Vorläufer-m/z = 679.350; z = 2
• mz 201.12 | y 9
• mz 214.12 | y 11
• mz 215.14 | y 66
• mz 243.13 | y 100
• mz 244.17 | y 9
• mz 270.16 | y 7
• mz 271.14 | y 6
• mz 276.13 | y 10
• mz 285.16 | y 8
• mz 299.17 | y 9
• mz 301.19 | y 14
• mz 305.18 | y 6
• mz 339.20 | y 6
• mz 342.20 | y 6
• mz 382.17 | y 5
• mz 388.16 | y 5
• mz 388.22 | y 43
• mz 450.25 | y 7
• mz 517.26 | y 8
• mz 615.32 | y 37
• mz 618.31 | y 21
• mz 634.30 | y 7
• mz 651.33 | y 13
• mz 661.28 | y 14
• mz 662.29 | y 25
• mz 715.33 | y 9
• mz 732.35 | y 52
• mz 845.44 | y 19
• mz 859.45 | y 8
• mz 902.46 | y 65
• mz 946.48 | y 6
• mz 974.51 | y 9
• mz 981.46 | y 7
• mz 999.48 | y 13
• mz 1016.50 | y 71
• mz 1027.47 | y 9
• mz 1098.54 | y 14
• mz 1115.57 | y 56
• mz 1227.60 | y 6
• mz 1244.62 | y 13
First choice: IEVNGLNTESGPK, probability 0.99
Mods: none | Monoisotopic mass: 1356.6885 Da | Explained intensity: 75% | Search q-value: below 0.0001 | Protein match: Bacteriochlorophyll a protein (fmoA, Q46393) | Residues: 203-215 | Organism: Chlorobaculum tepidum | Precursor neutral mass: 1356.685 Da
Fragment assignments:
244.17	y(2)
301.19	y(3)
388.22	y(4)
517.26	y(5)
618.31	y(6)
732.35	y(7)
845.44	y(8)
902.46	y(9)
1016.50	y(10)
1115.57	y(11)
1244.62	y(12)
243.13	b(2)
342.20	b(3)
715.33	y(7)-NH3
999.48	y(10)-NH3
1098.54	y(11)-NH3
1227.60	y(12)-NH3
215.14	a(2)
214.12	internal-VN
271.14	internal-VNG
285.16	internal-NGL

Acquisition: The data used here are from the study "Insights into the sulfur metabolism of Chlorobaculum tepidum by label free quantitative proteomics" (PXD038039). Species sampled: Chlorobaculum tepidum TLS. The sample: material: whole cell lysate; time: 40 hours post incubation. Cleavage enzyme: trypsin. Precursor fragmentation: HCD.